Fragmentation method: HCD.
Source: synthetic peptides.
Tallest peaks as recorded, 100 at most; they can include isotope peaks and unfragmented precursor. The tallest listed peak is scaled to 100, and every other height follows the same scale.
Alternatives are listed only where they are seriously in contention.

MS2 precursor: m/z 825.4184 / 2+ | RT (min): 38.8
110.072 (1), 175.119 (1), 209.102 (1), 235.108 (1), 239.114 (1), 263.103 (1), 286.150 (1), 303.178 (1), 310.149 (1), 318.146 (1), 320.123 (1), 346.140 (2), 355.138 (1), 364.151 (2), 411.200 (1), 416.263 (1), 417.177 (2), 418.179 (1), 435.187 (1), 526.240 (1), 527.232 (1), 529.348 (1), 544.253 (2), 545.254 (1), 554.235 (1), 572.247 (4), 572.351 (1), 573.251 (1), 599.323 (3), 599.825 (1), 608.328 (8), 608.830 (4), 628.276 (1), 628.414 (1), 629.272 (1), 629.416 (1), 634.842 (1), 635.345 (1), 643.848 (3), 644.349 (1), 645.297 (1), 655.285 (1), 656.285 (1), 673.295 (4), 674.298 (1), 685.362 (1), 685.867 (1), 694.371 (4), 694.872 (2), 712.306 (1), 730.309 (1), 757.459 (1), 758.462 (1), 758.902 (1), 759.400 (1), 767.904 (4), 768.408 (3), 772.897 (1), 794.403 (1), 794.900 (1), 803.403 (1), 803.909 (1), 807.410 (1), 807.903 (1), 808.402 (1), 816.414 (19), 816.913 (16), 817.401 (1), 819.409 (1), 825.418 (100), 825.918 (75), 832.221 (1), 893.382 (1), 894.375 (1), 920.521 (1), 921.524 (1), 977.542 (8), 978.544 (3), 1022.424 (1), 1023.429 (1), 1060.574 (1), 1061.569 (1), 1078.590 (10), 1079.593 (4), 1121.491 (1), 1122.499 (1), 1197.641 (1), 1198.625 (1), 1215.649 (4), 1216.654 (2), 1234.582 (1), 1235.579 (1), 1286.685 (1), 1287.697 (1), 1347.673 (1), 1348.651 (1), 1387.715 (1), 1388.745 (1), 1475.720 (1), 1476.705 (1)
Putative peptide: DFTAHTGYEVLLQR, 99%
Modifications: none; Formula: C74H112N20O23; Explained intensity: 96%; Bonds covered: 13 of 13; Neutral mass: 1648.822 Da
Fragment matches: [(175.119, "y1"), (303.178, "y2"), (416.263, "y3"), (529.348, "y4"), (628.414, "y5"), (757.459, "y6"), (920.521, "y7"), (977.542, "y8"), (1078.590, "y9"), (1215.649, "y10"), (608.328, "y10^2"), (1286.685, "y11"), (643.848, "y11^2"), (694.371, "y12^2"), (767.904, "y13^2"), (263.103, "b2"), (364.151, "b3"), (435.187, "b4"), (572.247, "b5"), (673.295, "b6"), (893.382, "b8"), (1022.424, "b9"), (1121.491, "b10"), (1234.582, "b11"), (1475.720, "b13"), (286.150, "y2-NH3"), (1060.574, "y9-H2O"), (1197.641, "y10-H2O"), (1198.625, "y10-NH3"), (599.323, "y10-H2O^2"), (634.842, "y11-H2O^2"), (685.362, "y12-H2O^2"), (758.902, "y13-H2O^2"), (346.140, "b3-H2O"), (417.177, "b4-H2O"), (554.235, "b5-H2O"), (655.285, "b6-H2O"), (712.306, "b7-H2O"), (235.108, "a2"), (544.253, "a5"), (645.297, "a6"), (816.414, "precursor-H2O^2"), (825.418, "precursor^2"), (209.102, "internal AH"), (239.114, "internal HT"), (310.149, "internal TAH"), (411.200, "internal TAHT"), (110.072, "immonium H"), (418.179, "b4-H2O M+1"), (545.254, "a5 M+1"), (573.251, "b5 M+1"), (599.825, "y10-H2O^2 M+1"), (608.830, "y10^2 M+1"), (629.416, "y5 M+1"), (635.345, "y11-H2O^2 M+1"), (644.349, "y11^2 M+1"), (656.285, "b6-H2O M+1"), (674.298, "b6 M+1"), (685.867, "y12-H2O^2 M+1"), (694.872, "y12^2 M+1"), (758.462, "y6 M+1"), (759.400, "y13-H2O^2 M+1"), (768.408, "y13^2 M+1"), (816.913, "precursor-H2O^2 M+1"), (825.918, "precursor^2 M+1"), (921.524, "y7 M+1"), (978.544, "y8 M+1"), (1023.429, "b9 M+1"), (1061.569, "y9-H2O M+1"), (1079.593, "y9 M+1"), (1122.499, "b10 M+1"), (1216.654, "y10 M+1"), (1235.579, "b11 M+1"), (1287.697, "y11 M+1")]